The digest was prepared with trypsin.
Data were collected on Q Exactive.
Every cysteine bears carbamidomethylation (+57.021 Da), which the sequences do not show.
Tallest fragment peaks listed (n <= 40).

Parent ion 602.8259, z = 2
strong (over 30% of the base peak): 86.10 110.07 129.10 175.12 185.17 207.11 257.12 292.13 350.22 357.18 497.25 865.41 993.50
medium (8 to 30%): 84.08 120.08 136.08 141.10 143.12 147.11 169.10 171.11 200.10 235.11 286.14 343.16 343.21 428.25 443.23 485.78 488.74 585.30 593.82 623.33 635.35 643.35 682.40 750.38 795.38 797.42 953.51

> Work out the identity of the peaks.
  175.12 y1+
  343.21 y3+
  350.22 y6++
  485.78 y9++
  235.11 b2+
  292.13 b3+
  682.40 y6-NH3+
  797.42 y7-NH3+
  953.51 y9-NH3+
  207.11 a2+
  593.82 precursor-H2O++
  141.10 internal-PA-CO
  169.10 internal-PA
  86.10 Imm-L/I
  120.08 Imm-F

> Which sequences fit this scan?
{"SFGVDLSRPAR": 0.99}